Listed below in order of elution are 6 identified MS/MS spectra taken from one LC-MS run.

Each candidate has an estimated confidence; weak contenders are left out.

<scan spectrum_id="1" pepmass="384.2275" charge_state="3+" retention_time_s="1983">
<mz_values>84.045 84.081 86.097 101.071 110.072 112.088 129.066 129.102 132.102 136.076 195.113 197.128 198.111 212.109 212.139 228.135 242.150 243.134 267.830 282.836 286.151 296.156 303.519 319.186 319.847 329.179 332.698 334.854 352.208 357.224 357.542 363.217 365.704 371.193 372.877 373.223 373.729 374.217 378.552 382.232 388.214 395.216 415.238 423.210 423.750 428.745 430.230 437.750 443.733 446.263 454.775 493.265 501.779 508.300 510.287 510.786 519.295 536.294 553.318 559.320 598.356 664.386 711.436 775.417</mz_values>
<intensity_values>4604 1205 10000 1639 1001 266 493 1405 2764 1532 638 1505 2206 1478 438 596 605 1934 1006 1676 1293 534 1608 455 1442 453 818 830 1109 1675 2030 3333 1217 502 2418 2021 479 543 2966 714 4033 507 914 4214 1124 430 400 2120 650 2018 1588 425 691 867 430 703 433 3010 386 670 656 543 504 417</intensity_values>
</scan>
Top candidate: REHIKVQQL (99%)
Precursor mass error: -1.0 ppm
Share of listed intensity explained: 55%
Bond coverage: 7 of 8
Observed mass: 1149.661 Da
Stretches of unproven order: R1-E2
Matched peaks: 84.045 is imm(E-H2O) | 84.081 is imm(K-NH3) | 86.097 is imm(L/I) | 101.071 is imm(Q) | 110.072 is imm(H) | 112.088 is imm(R-NH3) | 132.102 is y1 | 212.109 is b3++ | 228.135 is VQ internal | 242.150 is y2-H2O | 243.134 is y2-NH3 | 286.151 is b2 | 332.698 is b5++ | 371.193 is y3-NH3 | 373.223 is b6-H2O++ | 378.552 is precursor-NH3+++ | 382.232 is b6++ | 395.216 is a3 | 423.210 is b3 | 437.750 is b7-NH3++ | 446.263 is b7++ | 501.779 is b8-NH3++ | 508.300 is a4 | 510.287 is b8++ | 536.294 is b4 | 598.356 is y5-NH3 | 664.386 is b5 | 711.436 is y6-NH3

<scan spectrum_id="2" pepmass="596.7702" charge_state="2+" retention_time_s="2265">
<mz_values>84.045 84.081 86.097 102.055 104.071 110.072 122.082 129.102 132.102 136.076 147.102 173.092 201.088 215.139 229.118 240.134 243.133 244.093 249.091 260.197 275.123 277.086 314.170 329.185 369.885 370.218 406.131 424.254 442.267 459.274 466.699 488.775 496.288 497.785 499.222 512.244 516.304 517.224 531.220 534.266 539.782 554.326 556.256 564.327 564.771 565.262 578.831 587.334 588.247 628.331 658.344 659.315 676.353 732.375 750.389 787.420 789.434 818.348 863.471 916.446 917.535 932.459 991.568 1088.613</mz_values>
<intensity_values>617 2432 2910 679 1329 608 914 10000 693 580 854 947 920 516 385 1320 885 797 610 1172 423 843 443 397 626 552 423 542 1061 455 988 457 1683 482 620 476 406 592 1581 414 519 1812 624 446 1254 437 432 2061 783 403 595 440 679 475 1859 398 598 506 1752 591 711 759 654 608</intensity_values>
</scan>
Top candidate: M(+15.99)EEKFHNEL (99%)
Precursor mass error: +2.4 ppm
Share of listed intensity explained: 28%
Bond coverage: 7 of 8
Observed mass: 1191.526 Da
Stretches of unproven order: M1-E2
Matched peaks: 84.045 is imm(E-H2O) | 84.081 is imm(K-NH3) | 86.097 is imm(L/I) | 102.055 is imm(E) | 110.072 is imm(H) | 132.102 is y1 | 243.133 is y2-H2O | 249.091 is a2 | 277.086 is b2 | 406.131 is b3 | 466.699 is b7++ | 512.244 is y4 | 531.220 is b8++ | 564.771 is precursor-CH4SO++ | 588.247 is precursor-NH3++ | 659.315 is y5 | 818.348 is b6 | 916.446 is y7

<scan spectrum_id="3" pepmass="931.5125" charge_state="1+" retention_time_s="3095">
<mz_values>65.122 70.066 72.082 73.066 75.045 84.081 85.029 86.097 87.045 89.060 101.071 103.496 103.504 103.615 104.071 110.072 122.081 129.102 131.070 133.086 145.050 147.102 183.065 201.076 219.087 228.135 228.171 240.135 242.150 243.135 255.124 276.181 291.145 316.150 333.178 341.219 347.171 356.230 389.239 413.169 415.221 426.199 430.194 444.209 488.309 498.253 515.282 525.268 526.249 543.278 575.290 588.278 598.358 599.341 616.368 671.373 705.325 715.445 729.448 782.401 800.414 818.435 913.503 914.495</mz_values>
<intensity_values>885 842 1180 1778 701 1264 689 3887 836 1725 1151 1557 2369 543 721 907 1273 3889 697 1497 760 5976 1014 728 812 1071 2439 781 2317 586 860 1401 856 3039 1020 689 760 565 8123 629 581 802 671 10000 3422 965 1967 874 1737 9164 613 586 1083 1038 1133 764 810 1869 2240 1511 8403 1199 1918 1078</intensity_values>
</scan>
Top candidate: SDIQVKEL (99%)
Precursor mass error: +3.2 ppm
Share of listed intensity explained: 62%
Bond coverage: 6 of 7
Observed mass: 930.505 Da
Stretches of unproven order: S1-D2
Matched peaks: 72.082 is imm(V) | 84.081 is imm(K-NH3) | 86.097 is imm(L/I) | 101.071 is imm(Q) | 228.135 is QV internal | 228.171 is VK internal | 242.150 is IQ internal | 243.135 is y2-H2O | 316.150 is b3 | 341.219 is IQV internal | 356.230 is QVK internal | 389.239 is y3 | 426.199 is b4-H2O | 444.209 is b4 | 488.309 is y4 | 515.282 is a5 | 525.268 is b5-H2O | 526.249 is b5-NH3 | 543.278 is b5 | 598.358 is y5-H2O | 599.341 is y5-NH3 | 616.368 is y5 | 671.373 is b6 | 729.448 is y6 | 782.401 is b7-H2O | 800.414 is b7 | 913.503 is precursor-H2O

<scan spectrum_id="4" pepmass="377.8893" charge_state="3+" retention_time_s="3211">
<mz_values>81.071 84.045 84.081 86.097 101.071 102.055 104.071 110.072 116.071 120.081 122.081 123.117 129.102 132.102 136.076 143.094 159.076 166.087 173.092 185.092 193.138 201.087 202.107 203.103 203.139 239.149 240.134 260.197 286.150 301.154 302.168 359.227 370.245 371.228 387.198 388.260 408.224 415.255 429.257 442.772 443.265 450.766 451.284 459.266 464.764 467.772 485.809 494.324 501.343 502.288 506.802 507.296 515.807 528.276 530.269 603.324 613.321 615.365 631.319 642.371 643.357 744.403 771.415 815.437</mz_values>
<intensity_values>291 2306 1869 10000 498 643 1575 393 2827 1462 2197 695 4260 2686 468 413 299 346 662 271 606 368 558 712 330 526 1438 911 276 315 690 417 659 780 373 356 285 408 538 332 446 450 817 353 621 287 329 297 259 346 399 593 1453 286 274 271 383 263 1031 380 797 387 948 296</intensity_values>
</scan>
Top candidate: TERPFIQKL (99%)
Precursor mass error: +1.1 ppm
Share of listed intensity explained: 51%
Bond coverage: 7 of 8
Observed mass: 1130.646 Da
Stretches of unproven order: P4-F5
Matched peaks: 84.045 is imm(E-H2O) | 84.081 is imm(K-NH3) | 86.097 is imm(L/I) | 101.071 is imm(Q) | 102.055 is imm(E) | 120.081 is imm(F) | 132.102 is y1 | 203.103 is a2 | 260.197 is y2 | 286.150 is ER internal | 370.245 is y3-H2O | 371.228 is y3-NH3 | 387.198 is b3 | 388.260 is y3 | 442.772 is y7-NH3++ | 451.284 is y7++ | 501.343 is y4 | 506.802 is y8-H2O++ | 507.296 is y8-NH3++ | 515.807 is y8++ | 530.269 is ERPF internal | 603.324 is a5 | 631.319 is b5 | 744.403 is b6

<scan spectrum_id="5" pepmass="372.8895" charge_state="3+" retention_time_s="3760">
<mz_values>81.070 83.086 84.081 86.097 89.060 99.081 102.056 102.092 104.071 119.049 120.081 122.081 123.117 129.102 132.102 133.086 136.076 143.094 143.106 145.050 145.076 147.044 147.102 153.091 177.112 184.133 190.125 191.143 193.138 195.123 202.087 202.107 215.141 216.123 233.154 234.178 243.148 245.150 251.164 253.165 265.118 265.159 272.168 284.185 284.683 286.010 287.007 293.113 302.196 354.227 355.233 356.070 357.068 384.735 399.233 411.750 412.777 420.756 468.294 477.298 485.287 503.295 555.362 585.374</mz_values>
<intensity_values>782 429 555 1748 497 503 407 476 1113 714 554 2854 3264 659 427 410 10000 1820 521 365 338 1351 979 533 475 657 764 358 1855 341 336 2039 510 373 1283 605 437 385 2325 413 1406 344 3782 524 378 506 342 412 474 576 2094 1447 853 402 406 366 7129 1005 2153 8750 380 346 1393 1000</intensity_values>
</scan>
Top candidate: YEIRPGRLL (99%)
Precursor mass error: +1.4 ppm
Share of listed intensity explained: 42%
Bond coverage: 4 of 8
Observed mass: 1115.647 Da
Stretches of unproven order: I3-R4, P5-L8
Matched peaks: 86.097 is imm(L/I) | 102.056 is imm(E) | 132.102 is y1 | 136.076 is imm(Y) | 265.118 is a2 | 293.113 is b2 | 399.233 is EIR internal | 412.777 is y7++ | 468.294 is y8-H2O++ | 477.298 is y8++ | 555.362 is y5

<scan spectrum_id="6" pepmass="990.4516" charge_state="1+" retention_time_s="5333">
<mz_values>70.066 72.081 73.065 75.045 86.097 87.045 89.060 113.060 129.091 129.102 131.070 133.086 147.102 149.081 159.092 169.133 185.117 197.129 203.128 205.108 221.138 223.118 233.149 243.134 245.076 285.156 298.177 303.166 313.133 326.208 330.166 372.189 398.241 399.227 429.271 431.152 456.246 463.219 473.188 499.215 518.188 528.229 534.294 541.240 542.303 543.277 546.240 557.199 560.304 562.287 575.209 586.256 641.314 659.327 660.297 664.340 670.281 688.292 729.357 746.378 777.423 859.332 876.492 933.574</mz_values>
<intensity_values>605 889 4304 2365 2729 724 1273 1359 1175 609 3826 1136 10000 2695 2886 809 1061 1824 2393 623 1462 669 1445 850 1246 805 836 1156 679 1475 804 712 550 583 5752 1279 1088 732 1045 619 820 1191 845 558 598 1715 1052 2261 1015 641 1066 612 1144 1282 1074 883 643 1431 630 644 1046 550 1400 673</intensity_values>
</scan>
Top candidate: DEWSGLNGL (99%)
Precursor mass error: -1.1 ppm
Share of listed intensity explained: 27%
Bond coverage: 5 of 8
Observed mass: 989.444 Da
Stretches of unproven order: D1-E2, N7-L9
Matched peaks: 86.097 is imm(L/I) | 159.092 is imm(W) | 245.076 is b2 | 285.156 is y3-H2O | 303.166 is y3 | 372.189 is SGLN internal | 398.241 is y4-H2O | 399.227 is y4-NH3 | 431.152 is b3 | 456.246 is y5-NH3 | 518.188 is b4 | 543.277 is y6-NH3 | 557.199 is b5-H2O | 560.304 is y6 | 575.209 is b5 | 660.297 is a6 | 670.281 is b6-H2O | 688.292 is b6 | 729.357 is y7-NH3 | 746.378 is y7

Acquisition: Species of origin: Homo sapiens. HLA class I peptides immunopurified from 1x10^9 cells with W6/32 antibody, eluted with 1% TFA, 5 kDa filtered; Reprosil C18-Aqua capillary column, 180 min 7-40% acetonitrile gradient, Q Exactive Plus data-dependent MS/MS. Sample conditions: strain: HMy2.C1R transfected with HLA-B*40:02; material: B lymphoblastoid cells; extract: HLA class I-bound peptides (W6/32 immunoaffinity, acid elution). Protease treatment was omitted before the peptides were measured. Precursor fragmentation: HCD.